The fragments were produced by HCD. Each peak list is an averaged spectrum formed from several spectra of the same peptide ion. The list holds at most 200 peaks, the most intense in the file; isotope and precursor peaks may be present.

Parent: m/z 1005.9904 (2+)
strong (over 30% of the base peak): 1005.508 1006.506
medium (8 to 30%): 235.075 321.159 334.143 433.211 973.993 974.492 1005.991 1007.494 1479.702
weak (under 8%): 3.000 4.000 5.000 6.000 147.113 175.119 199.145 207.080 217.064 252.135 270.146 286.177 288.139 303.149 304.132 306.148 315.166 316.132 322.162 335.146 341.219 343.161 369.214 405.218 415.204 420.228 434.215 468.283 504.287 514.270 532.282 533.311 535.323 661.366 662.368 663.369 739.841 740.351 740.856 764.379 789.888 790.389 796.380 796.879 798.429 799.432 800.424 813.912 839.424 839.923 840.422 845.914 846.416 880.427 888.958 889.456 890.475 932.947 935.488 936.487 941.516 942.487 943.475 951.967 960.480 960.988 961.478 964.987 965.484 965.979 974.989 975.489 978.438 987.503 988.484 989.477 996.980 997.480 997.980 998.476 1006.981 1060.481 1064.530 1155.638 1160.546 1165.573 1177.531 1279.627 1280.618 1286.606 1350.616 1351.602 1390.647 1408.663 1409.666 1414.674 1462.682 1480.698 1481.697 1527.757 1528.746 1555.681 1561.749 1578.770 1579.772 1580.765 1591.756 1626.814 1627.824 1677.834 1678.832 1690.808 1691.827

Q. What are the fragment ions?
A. y1 +K at 147.113, y2 +C(+71.04) at 321.159, y3 +V at 420.228, y4 +L at 533.311, y5 +Q at 661.366, y6 +H at 798.429, y7 +H at 935.488, y8 +E at 1064.530, y9 +T at 1165.573, y10 +N at 1279.627, y11 +E at 1408.663, y12 +A at 1479.702, y12++ at 740.351, y13 +V at 1578.770, y13++ at 789.888, y14 +V at 1677.834, y14++ at 839.424, y15++ +V at 888.958, b2 +M(+15.99)S at 235.075, b3 +V at 334.143, b4 +V at 433.211, b5 +V at 532.282, b12 at 1350.616, b13++ +Q at 739.841, b14 +L at 1591.756, b14++ at 796.380, b15 +V at 1690.808, b15++ at 845.914, y2-H2O at 303.149, y2-NH3 at 304.132, y11-H2O at 1390.647, y12-NH3 at 1462.682, y13-NH3 at 1561.749, b2-H2O at 217.064, b3-CH4SO at 270.146, b3-H2O at 316.132, b4-CH4SO at 369.214, b4-H2O at 415.204, b5-CH4SO at 468.283, b5-H2O at 514.270, b12-CH4SO at 1286.606, b13-CH4SO at 1414.674, b14-CH4SO at 1527.757, b15-CH4SO at 1626.814, a2 at 207.080, a3 at 306.148, a4 at 405.218, a5 at 504.287, parent-CH4SO++ at 973.993, parent-H2O++ at 996.980, parent-NH3++ at 997.480, parent++ at 1005.991, int VV at 199.145, int SVV at 286.177, int QLV at 341.219, y2 isotope at 322.162, b3 isotope at 335.146, b4 isotope at 434.215, y12++ isotope at 740.856, y13++ isotope at 790.389, b14++ isotope at 796.879, y6 isotope at 799.432, y6 2nd isotope at 800.424, y14++ isotope at 839.923, y14++ 2nd isotope at 840.422, b15++ isotope at 846.416, y15++ isotope at 889.456, y7 isotope at 936.487, parent-CH4SO++ isotope at 974.492, parent-CH4SO++ 2nd isotope at 974.989, parent-CH4SO++ 3rd isotope at 975.489, parent-NH3++ isotope at 997.980, parent-NH3++ 2nd isotope at 998.476, y10 isotope at 1280.618, b12 isotope at 1351.602, y11 isotope at 1409.666, y12 isotope at 1480.698, y12 2nd isotope at 1481.697, b14-CH4SO isotope at 1528.746, y13 isotope at 1579.772, y13 2nd isotope at 1580.765, b15-CH4SO isotope at 1627.824, y14 isotope at 1678.832, b15 isotope at 1691.827

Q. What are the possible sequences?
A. M(+15.99)SVVVAENTEHHQLVC(+71.04)K
Probability correct: 0.99

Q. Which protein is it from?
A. Magnesium-transporting ATPase, P-type 1 (mgtA, P0ABB8), residues 452 to 468.